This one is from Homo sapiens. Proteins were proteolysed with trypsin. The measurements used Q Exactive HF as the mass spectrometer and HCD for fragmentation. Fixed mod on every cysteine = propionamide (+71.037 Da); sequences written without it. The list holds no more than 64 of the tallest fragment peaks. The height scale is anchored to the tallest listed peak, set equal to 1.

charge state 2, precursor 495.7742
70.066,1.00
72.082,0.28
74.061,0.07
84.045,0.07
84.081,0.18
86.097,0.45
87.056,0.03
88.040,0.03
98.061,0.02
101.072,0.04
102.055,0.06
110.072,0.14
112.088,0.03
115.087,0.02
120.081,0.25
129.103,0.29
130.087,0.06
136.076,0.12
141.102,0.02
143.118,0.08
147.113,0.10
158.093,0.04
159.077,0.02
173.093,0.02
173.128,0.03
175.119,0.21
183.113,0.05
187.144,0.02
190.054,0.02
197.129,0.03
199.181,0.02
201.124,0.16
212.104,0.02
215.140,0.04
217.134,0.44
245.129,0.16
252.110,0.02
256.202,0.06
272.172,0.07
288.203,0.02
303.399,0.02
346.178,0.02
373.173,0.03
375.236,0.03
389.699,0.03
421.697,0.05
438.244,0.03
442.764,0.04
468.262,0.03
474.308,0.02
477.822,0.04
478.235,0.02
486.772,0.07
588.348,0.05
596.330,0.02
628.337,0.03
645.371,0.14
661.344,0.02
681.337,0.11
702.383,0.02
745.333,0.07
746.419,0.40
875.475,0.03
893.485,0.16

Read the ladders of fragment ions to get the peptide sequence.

The neutral mass of the precursor (m/z 495.7742, 2+) is 989.534 Da.

With water plus a proton (19.018) as the starting point, the y ladder from the C-terminus reads:
y1 175.119: +156.101 = R
y2 288.203: +113.084 = L/I
y3 375.236: +87.033 = S
y4 474.308: +99.072 = V
y5 588.348: +114.040 = N
y6 645.371: +57.023 = G
y7 746.419: +101.048 = T
y8 893.485: +147.066 = F
End of the y ladder to MH+: 97.06 = P

Beginning at a proton (1.007), read the b ions from the N-terminus:
b2 245.129: +244.122 = a gap (could be F + P, or L/I + M, in either order)
b3 346.178: +101.049 = T

For the matched peptide, PFTGNVSIR, the calculated mass is 989.529 Da. The ladders do not distinguish L from I.

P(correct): 99%
Assigned peaks:
175.119: y(1)
288.203: y(2)
375.236: y(3)
474.308: y(4)
588.348: y(5)
645.371: y(6)
746.419: y(7)
893.485: y(8)
245.129: b(2)
346.178: b(3)
158.093: y(1)-NH3
628.337: y(6)-NH3
875.475: y(8)-H2O
438.244: y(8)-H2O++
217.134: a(2)
486.772: precursor-H2O++
159.077: TG internal
173.128: SI-CO internal
183.113: SI-H2O internal
201.124: SI internal
70.066: P immonium
72.082: V immonium
74.061: T immonium
86.097: L/I immonium
87.056: N immonium
112.088: R-NH3 immonium
120.081: F immonium